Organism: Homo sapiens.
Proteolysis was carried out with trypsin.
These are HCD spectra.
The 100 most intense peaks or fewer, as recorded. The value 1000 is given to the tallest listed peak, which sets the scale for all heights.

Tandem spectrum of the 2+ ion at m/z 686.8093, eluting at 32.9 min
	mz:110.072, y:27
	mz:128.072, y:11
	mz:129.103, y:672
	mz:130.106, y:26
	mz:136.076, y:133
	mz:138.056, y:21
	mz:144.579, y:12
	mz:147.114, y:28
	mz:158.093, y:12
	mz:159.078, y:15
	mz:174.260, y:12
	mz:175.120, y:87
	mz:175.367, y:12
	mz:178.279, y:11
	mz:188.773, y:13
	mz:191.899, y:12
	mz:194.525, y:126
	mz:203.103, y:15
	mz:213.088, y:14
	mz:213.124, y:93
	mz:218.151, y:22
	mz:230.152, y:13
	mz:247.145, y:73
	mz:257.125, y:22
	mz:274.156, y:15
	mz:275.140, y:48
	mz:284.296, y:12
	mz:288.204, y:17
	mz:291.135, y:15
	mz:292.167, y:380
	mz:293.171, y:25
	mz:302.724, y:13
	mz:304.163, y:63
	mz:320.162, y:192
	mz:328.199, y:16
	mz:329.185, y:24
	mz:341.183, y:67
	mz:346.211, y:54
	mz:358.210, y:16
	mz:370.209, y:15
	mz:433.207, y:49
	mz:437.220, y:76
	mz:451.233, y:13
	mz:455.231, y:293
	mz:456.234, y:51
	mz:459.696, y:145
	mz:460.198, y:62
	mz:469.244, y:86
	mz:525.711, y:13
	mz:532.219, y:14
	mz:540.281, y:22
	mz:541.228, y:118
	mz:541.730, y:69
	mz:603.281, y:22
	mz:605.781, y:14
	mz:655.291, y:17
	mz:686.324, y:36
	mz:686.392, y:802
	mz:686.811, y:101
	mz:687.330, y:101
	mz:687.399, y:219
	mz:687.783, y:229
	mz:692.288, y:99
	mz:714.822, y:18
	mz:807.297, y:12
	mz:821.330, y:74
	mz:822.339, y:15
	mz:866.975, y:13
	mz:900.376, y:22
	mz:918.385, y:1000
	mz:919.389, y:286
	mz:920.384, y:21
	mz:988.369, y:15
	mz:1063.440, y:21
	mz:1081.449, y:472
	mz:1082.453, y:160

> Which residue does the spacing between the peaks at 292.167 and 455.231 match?
A difference of 163.064 is observed; it matches tyrosine (Y), residue mass 163.063.

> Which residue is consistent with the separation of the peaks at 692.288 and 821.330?
Gap of 129.042 observed, consistent with residue mass 129.043 for glutamate (E).

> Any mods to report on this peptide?
Reportable modification: yes; deamidation on Q9.

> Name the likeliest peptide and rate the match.
- YKYPEGSDQ[Deamidated]ER | 99%

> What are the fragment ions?
Imm-Y	136.076
y1-17	158.093
y1	175.120
b2-18	274.156
b2-17	275.140
b2	292.167
b2 13C	293.171
y2	304.163
y3	433.207
b3-18	437.220
b3	455.231
b3 13C	456.234
y8(2+)	459.696
y8(2+) 13C	460.198
y9-18(2+)	532.219
y9(2+)	541.228
y9(2+) 13C	541.730
precursor(2+)	686.811
y6	692.288
y7	821.330
y7 13C	822.339
y8-18	900.376
y8	918.385
y8 13C	919.389
y9-18	1063.440
y9	1081.449
y9 13C	1082.453

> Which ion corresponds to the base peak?
The peak at m/z 918.385 is assigned to y8, which represents the last 8 residues (PEGSDQER), charge 1+.